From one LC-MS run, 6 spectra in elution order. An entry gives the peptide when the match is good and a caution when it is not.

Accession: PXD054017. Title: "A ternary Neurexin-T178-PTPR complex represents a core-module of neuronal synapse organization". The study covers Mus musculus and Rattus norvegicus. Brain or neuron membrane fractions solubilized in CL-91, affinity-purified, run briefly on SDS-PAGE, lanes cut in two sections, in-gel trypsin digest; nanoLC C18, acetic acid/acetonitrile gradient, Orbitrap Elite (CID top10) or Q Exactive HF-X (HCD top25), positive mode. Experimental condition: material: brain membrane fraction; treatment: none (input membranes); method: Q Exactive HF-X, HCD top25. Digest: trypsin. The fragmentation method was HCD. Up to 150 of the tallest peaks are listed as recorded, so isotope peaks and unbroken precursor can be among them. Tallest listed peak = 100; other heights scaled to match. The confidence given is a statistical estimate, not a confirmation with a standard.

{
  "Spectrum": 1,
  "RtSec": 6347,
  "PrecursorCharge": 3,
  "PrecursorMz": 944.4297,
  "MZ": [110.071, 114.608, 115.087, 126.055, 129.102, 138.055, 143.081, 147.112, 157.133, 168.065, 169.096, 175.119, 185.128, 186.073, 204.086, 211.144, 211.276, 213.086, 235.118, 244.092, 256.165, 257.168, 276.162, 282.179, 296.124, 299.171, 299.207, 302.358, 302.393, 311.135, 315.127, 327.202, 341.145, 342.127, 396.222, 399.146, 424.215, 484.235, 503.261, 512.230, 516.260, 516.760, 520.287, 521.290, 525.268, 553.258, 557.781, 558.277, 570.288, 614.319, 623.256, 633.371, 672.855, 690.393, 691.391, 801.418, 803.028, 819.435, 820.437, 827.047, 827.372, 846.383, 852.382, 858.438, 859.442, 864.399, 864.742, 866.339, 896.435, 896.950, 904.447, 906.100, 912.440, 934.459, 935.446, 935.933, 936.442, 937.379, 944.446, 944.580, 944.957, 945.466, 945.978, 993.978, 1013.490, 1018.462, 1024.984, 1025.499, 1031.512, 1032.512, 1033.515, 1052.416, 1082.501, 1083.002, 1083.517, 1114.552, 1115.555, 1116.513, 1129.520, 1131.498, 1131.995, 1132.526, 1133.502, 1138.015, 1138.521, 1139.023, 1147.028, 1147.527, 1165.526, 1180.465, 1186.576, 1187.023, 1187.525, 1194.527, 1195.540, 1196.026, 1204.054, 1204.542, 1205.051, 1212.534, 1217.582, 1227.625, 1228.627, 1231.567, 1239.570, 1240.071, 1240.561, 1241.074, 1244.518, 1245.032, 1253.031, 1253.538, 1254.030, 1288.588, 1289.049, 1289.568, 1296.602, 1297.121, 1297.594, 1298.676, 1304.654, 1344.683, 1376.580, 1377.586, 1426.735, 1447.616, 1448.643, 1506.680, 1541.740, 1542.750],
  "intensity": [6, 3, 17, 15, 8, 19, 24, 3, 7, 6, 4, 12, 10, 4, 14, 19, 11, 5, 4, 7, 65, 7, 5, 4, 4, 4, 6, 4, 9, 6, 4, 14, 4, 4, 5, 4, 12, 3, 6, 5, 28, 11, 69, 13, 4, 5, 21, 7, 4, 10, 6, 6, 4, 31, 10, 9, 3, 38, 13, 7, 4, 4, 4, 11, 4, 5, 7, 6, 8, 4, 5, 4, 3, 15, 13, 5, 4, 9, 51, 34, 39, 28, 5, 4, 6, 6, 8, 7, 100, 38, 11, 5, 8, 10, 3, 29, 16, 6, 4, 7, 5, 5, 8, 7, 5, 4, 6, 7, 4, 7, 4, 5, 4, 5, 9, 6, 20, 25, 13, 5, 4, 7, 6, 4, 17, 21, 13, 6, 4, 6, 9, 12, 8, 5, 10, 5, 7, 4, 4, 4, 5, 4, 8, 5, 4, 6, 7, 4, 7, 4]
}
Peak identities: 175.119: y1 | 520.287: y4 | 633.371: y5 | 690.393: y6 | 819.435: y7 | 934.459: y8 | 1031.512: y9 | 516.260: y9^2+ | 1212.534: y10 | 993.978: y17^2+ | 1131.498: y19^2+ | 1196.026: y20^2+ | 1253.031: y21^2+ | 143.081: b2 | 256.165: b3 | 327.202: b4 | 570.288: b6 | 503.261: y4-NH3 | 801.418: y7-H2O | 1114.552: y10-H3PO4 | 1194.527: y10-H2O | 557.781: y10-H3PO4^2+ | 1227.625: y11-H3PO4 | 614.319: y11-H3PO4^2+ | 1298.676: y12-H3PO4 | 1426.735: y13-H3PO4 | 1541.740: y14-H3PO4 | 1024.984: y18-H3PO4^2+ | 1082.501: y19-H3PO4^2+ | 1147.028: y20-H3PO4^2+ | 1187.023: y20-H2O^2+ | 1204.054: y21-H3PO4^2+ | 1244.518: y21-NH3^2+ | 1239.570: y22-H3PO4^2+ | 424.215: b5-NH3 | 553.258: b6-NH3 | 1289.568: b12-H2O | 115.087: a2 | 299.207: a4 | 157.133: int AL-CO | 185.128: int AL | 211.144: int LP | 213.086: int PD | 235.118: int PH | 244.092: int NE | 299.171: int LAN | 315.127: int ANE | 342.127: int PDE | 399.146: int PDEG | 512.230: int PDEGL | 110.071: immonium H | 257.168: b3 iso1 | 516.760: y9^2+ iso1 | 521.290: y4 iso1 | 558.277: y10-H3PO4^2+ iso1 | 691.391: y6 iso1 | 820.437: y7 iso1 | 935.446: y8 iso1 | 936.442: y8 iso2 | 1025.499: y18-H3PO4^2+ iso1 | 1032.512: y9 iso1 | 1033.515: y9 iso2 | 1083.002: y19-H3PO4^2+ iso1 | 1083.517: y19-H3PO4^2+ iso2 | 1115.555: y10-H3PO4 iso1 | 1131.995: y19^2+ iso1 | 1147.527: y20-H3PO4^2+ iso1 | 1187.525: y20-H2O^2+ iso1 | 1204.542: y21-H3PO4^2+ iso1 | 1205.051: y21-H3PO4^2+ iso2 | 1228.627: y11-H3PO4 iso1 | 1240.071: y22-H3PO4^2+ iso1 | 1240.561: y22-H3PO4^2+ iso2 | 1241.074: y22-H3PO4^2+ iso3 | 1245.032: y21-NH3^2+ iso1 | 1253.538: y21^2+ iso1 | 1254.030: y21^2+ iso2 | 1542.750: y14-H3PO4 iso1
Peptide call: AALANEDC(cam)PHIDQALT(ph)PDEGLPFTR, probability 0.99
PTMs: carbamidomethylation on C8 and phosphorylation on T16
Error: +1.4 ppm
Intensity explained: 65%
Bond coverage: 14 of 24

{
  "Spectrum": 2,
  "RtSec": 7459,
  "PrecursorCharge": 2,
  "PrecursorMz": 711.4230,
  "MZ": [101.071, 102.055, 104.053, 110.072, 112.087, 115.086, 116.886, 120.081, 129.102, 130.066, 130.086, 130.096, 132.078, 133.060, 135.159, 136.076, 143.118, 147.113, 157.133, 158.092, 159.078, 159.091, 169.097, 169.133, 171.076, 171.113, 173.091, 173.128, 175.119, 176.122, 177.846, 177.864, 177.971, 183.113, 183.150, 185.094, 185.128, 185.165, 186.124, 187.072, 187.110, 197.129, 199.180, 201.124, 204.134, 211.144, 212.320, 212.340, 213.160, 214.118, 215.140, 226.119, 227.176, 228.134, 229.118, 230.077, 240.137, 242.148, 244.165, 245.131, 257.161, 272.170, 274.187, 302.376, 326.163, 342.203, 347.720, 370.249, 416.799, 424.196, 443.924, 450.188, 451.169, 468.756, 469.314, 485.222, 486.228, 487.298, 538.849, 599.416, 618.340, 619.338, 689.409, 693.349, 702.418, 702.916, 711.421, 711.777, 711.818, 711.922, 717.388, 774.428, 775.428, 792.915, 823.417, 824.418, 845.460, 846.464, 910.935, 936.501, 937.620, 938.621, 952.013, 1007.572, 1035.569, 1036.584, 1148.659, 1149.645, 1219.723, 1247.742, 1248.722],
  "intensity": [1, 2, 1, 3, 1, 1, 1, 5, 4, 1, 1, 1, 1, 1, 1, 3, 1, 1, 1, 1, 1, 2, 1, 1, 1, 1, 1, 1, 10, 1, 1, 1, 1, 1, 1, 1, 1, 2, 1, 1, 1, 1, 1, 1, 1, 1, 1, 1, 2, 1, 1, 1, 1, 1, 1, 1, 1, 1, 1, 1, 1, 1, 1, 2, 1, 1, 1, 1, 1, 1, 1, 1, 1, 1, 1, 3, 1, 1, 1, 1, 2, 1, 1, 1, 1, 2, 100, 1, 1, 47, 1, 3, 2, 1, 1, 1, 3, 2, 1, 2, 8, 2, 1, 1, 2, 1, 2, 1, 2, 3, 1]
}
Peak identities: 175.119: y1 | 274.187: y2 | 599.416: y5 | 937.620: y8 | 469.314: y8^2+ | 485.222: b3 | 823.417: b6 | 936.501: b7 | 468.756: b7^2+ | 1035.569: b8 | 1148.659: b9 | 1247.742: b10 | 158.092: y1-NH3 | 257.161: y2-NH3 | 370.249: y3-NH3 | 538.849: y9-NH3^2+ | 1007.572: a8 | 1219.723: a10 | 702.418: precursor-H2O^2+ | 702.916: precursor-NH3^2+ | 711.421: precursor^2+ | 101.071: immonium Q | 112.087: immonium R-NH3 | 159.091: immonium W | 176.122: y1 iso1 | 486.228: b3 iso1 | 711.922: precursor^2+ iso1 | 824.418: b6 iso1 | 938.621: y8 iso1 | 1036.584: b8 iso1 | 1149.645: b9 iso1
Peptide call: (fo)-NWRPQLLVLVR, probability 0.45

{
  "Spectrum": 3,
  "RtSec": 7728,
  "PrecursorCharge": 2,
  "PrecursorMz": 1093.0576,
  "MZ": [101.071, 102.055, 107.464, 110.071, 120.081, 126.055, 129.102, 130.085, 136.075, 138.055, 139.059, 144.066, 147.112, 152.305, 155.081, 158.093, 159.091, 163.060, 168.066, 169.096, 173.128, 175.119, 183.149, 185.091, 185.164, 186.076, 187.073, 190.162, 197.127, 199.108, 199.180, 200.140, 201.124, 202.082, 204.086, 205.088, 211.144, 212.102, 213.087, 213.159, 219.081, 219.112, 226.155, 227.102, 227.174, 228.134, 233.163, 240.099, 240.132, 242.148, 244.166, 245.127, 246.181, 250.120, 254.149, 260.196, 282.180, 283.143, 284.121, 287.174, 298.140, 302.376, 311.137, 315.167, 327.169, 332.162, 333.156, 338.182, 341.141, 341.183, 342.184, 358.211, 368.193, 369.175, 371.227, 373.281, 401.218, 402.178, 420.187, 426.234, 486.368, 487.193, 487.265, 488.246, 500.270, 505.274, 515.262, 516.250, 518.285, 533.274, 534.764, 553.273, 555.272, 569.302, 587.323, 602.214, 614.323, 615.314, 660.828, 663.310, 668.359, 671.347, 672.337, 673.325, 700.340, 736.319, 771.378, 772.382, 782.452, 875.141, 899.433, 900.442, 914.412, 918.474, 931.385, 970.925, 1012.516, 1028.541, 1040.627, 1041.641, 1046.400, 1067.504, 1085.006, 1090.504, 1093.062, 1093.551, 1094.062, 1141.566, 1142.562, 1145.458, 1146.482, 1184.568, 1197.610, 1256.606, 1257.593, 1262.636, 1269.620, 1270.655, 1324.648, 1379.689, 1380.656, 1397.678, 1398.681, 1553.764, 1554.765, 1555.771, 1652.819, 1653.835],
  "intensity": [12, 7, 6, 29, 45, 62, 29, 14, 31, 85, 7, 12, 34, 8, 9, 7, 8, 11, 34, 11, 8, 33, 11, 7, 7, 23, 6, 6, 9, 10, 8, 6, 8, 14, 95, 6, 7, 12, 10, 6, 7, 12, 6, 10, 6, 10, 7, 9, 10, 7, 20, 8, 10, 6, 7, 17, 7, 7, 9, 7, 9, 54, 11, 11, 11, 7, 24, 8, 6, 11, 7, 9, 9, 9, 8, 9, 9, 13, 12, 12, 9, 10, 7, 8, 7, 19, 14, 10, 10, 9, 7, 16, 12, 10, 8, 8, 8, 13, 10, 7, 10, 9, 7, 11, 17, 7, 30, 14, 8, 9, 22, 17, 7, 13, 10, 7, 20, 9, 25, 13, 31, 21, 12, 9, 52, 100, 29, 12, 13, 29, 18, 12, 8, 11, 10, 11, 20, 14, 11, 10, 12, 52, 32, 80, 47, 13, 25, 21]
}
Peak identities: 175.119: y1 | 338.182: y2 | 553.273: y4 | 700.340: y5 | 771.378: y6 | 899.433: y7 | 1012.516: y8 | 1141.566: y9 | 1269.620: y10 | 1397.678: y11 | 1553.764: y13 | 1652.819: y14 | 219.112: b2 | 333.156: b3 | 420.187: b4 | 533.274: b5 | 158.093: y1-NH3 | 1380.656: y11-NH3 | 918.474: y16-NH3^2+ | 402.178: b4-H2O | 515.262: b5-H2O | 516.250: b5-NH3 | 614.323: b6-H2O | 615.314: b6-NH3 | 671.347: b7-H2O | 672.337: b7-NH3 | 505.274: a5 | 1093.062: precursor^2+ | 315.167: int NSL | 101.071: immonium Q | 120.081: immonium F | 136.075: immonium Y | 772.382: y6 iso1 | 900.442: y7 iso1 | 1093.551: precursor^2+ iso1 | 1094.062: precursor^2+ iso2 | 1142.562: y9 iso1 | 1398.681: y11 iso1 | 1554.765: y13 iso1 | 1555.771: y13 iso2 | 1653.835: y14 iso1
Peptide call: FANSLVGVQQQ(deam)LQAFNTYR, probability 0.95
PTMs: deamidation on Q11
Error: +2.0 ppm
Intensity explained: 40%
Bond coverage: 15 of 18

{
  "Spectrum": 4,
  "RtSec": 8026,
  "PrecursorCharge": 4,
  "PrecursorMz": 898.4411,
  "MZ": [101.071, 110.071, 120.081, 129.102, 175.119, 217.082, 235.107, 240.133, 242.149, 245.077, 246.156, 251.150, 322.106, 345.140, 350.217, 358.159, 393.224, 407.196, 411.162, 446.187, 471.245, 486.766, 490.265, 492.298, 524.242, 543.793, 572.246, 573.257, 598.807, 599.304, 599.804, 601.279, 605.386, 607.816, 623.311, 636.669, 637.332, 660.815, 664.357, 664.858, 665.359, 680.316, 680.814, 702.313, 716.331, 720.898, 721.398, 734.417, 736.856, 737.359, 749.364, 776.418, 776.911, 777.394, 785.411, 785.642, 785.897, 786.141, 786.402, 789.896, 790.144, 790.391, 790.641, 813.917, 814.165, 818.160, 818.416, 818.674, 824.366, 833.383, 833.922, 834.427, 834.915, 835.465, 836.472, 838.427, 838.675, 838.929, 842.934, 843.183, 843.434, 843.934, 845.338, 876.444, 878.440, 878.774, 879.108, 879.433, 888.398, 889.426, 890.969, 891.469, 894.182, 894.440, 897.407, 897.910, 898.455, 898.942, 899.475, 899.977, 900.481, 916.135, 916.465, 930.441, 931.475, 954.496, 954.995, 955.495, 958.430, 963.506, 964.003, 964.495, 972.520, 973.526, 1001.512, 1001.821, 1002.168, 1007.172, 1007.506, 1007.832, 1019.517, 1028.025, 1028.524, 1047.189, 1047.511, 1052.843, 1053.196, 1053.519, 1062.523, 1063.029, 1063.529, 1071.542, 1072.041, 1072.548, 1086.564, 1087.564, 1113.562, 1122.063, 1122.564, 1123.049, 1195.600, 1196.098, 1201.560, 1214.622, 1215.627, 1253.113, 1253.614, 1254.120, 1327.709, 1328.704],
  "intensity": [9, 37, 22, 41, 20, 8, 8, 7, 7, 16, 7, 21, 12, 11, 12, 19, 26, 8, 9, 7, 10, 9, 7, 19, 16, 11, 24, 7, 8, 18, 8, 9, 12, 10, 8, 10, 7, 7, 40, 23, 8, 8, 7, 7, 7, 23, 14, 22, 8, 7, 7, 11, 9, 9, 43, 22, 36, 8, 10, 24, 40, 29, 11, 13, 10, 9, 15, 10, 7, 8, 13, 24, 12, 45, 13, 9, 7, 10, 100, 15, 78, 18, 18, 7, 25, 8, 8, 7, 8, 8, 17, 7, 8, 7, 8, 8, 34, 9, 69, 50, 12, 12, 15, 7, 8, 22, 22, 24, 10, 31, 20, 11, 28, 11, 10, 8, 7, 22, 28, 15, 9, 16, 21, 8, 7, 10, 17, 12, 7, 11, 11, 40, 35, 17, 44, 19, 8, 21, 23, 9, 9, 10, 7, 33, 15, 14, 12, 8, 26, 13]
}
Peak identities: 175.119: y1 | 246.156: y2 | 393.224: y3 | 492.298: y4 | 605.386: y5 | 734.417: y6 | 835.465: y7 | 972.520: y8 | 486.766: y8^2+ | 543.793: y9^2+ | 1214.622: y10 | 607.816: y10^2+ | 1327.709: y11 | 664.357: y11^2+ | 720.898: y12^2+ | 785.411: y13^2+ | 842.934: y14^2+ | 963.506: y16^2+ | 1028.025: y17^2+ | 1071.542: y18^2+ | 1122.063: y19^2+ | 1195.600: y20^2+ | 878.440: y22^3+ | 916.135: y23^3+ | 1007.172: y26^3+ | 1052.843: y27^3+ | 818.160: y28^4+ | 322.106: b3 | 572.246: b5 | 845.338: b8 | 958.430: b9 | 1201.560: b11 | 601.279: b11^2+ | 833.383: b15^2+ | 598.807: y10-H2O^2+ | 599.304: y10-NH3^2+ | 776.418: y13-H2O^2+ | 833.922: y14-H2O^2+ | 834.427: y14-NH3^2+ | 890.969: y15-NH3^2+ | 1019.517: y17-NH3^2+ | 1062.523: y18-H2O^2+ | 1063.029: y18-NH3^2+ | 1113.562: y19-NH3^2+ | 716.331: b13-H2O^2+ | 824.366: b15-H2O^2+ | 888.398: b16-H2O^2+ | 930.441: a9 | 894.182: precursor-NH3^4+ | 217.082: int TD | 242.149: int QI | 245.077: int DE | 251.150: int IH | 345.140: int SEQ | 350.217: int VIH | 358.159: int IDE | 411.162: int HGTD | 446.187: int TSEQ | 471.245: int IDEI | 101.071: immonium Q | 110.071: immonium H | 120.081: immonium F | 573.257: b5 iso1 | 599.804: y10-NH3^2+ iso1 | 664.858: y11^2+ iso1 | 665.359: y11^2+ iso2 | 721.398: y12^2+ iso1 | 776.911: y13-H2O^2+ iso1 | 818.416: y28^4+ iso1 | 818.674: y28^4+ iso2 | 834.915: y14-NH3^2+ iso1 | 836.472: y7 iso1 | 843.434: y14^2+ iso1 | 843.934: y14^2+ iso2 | 878.774: y22^3+ iso1 | 879.108: y22^3+ iso2 | 879.433: y22^3+ iso3 | 891.469: y15-NH3^2+ iso1 | 894.440: precursor-NH3^4+ iso1 | 916.465: y23^3+ iso1 | 964.003: y16^2+ iso1 | 964.495: y16^2+ iso2 | 973.526: y8 iso1 | 1007.506: y26^3+ iso1 | 1007.832: y26^3+ iso2 | 1028.524: y17^2+ iso1 | 1063.529: y18-NH3^2+ iso1 | 1072.041: y18^2+ iso1 | 1072.548: y18^2+ iso2 | 1122.564: y19^2+ iso1 | 1123.049: y19^2+ iso2 | 1196.098: y20^2+ iso1 | 1215.627: y10 iso1 | 1328.704: y11 iso1
Peptide call: AC(triox)VIHGTDLKDFTSEQIDEILQNHTEIVFAR, probability 0.85
PTMs: trioxidation on C2
Error: -0.2 ppm
Intensity explained: 65%
Bond coverage: 24 of 30

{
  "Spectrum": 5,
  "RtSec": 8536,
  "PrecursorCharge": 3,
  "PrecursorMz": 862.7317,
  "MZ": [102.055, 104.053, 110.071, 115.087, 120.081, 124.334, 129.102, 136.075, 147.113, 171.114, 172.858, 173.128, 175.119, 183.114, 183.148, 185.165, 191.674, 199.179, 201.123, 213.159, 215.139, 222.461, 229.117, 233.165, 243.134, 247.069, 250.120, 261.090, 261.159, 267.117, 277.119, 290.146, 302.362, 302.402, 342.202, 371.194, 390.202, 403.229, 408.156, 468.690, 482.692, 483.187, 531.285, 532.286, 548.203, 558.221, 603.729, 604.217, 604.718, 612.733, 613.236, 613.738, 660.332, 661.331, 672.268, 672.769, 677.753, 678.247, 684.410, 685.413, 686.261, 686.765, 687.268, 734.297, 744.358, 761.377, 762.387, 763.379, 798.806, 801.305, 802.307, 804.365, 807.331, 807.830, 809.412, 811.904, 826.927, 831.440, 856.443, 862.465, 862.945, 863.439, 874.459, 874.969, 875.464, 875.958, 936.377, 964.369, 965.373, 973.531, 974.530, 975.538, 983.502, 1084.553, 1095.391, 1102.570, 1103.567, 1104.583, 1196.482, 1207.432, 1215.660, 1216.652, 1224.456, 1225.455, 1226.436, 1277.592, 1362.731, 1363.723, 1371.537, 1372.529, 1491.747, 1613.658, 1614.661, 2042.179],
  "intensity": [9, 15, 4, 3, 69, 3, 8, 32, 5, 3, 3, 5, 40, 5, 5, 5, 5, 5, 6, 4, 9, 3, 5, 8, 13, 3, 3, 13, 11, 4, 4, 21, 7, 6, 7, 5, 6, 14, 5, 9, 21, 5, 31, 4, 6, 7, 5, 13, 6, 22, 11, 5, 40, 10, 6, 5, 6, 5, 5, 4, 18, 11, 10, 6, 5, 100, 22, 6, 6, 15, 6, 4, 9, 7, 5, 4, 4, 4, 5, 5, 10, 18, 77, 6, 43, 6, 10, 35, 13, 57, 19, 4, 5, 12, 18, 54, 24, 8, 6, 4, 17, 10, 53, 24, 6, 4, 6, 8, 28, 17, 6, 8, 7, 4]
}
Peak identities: 175.119: y1 | 290.146: y2 | 403.229: y3 | 531.285: y4 | 660.332: y5 | 761.377: y6 | 874.459: y7 | 973.531: y8 | 1102.570: y9 | 1215.660: y10 | 1362.731: y11 | 1491.747: y12 | 811.904: y13^2+ | 136.075: b2^2+ | 558.221: b5 | 801.305: b7 | 964.369: b8 | 482.692: b8^2+ | 1095.391: b9 | 548.203: b9^2+ | 1224.456: b10 | 612.733: b10^2+ | 1371.537: b11 | 686.261: b11^2+ | 1613.658: b13 | 807.331: b13^2+ | 744.358: y6-NH3 | 856.443: y7-H2O | 1084.553: y9-H2O | 1207.432: b10-NH3 | 603.729: b10-H2O^2+ | 604.217: b10-NH3^2+ | 677.753: b11-NH3^2+ | 734.297: b12-NH3^2+ | 798.806: b13-NH3^2+ | 936.377: a8 | 185.165: int VL-CO | 201.123: int EV-CO | 213.159: int VL | 215.139: int LT | 229.117: int EV | 233.165: int FL-CO | 243.134: int LE | 261.090: int ME | 261.159: int FL | 277.119: int EF | 342.202: int LEV | 371.194: int EQL | 390.202: int EFL | 408.156: int MEF | 102.055: immonium E | 104.053: immonium M | 120.081: immonium F | 483.187: b8^2+ iso1 | 532.286: y4 iso1 | 604.718: b10-NH3^2+ iso1 | 613.236: b10^2+ iso1 | 613.738: b10^2+ iso2 | 661.331: y5 iso1 | 678.247: b11-NH3^2+ iso1 | 686.765: b11^2+ iso1 | 687.268: b11^2+ iso2 | 762.387: y6 iso1 | 763.379: y6 iso2 | 802.307: b7 iso1 | 807.830: b13^2+ iso1 | 875.464: y7 iso1 | 965.373: b8 iso1 | 974.530: y8 iso1 | 975.538: y8 iso2 | 1103.567: y9 iso1 | 1104.583: y9 iso2 | 1216.652: y10 iso1 | 1225.455: b10 iso1 | 1363.723: y11 iso1 | 1372.529: b11 iso1 | 1614.661: b13 iso1
Peptide call: NRN(deam)GDENYMEFLEVLTEQLDR, probability 0.85; else N(deam)RNGDENYMEFLEVLTEQLDR, probability 0.10
The fragments leave the site open.
PTMs: deamidation on N3
Error: +1.1 ppm
Intensity explained: 87%
Bond coverage: 16 of 20

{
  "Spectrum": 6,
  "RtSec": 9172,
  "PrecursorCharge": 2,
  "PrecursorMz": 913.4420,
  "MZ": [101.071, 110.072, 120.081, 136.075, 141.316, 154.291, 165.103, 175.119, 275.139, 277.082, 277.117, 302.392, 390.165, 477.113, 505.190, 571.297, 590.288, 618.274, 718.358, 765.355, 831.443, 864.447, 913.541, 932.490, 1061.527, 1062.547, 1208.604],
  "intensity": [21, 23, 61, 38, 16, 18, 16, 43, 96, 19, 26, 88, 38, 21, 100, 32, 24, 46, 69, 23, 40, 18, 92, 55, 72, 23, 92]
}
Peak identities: 175.119: y1 | 571.297: y5 | 718.358: y6 | 831.443: y7 | 932.490: y8 | 1061.527: y9 | 1208.604: y10 | 275.139: b2 | 390.165: b3 | 505.190: b4 | 618.274: b5 | 765.355: b6 | 590.288: a5 | 277.117: int FE | 110.072: immonium H | 120.081: immonium F | 1062.547: y9 iso1
Peptide call: (fo)-FVDDLFETIFSTAHR, probability 0.85
PTMs: formylation on the N-terminus
Error: +0.6 ppm
Intensity explained: 71%
Bond coverage: 10 of 14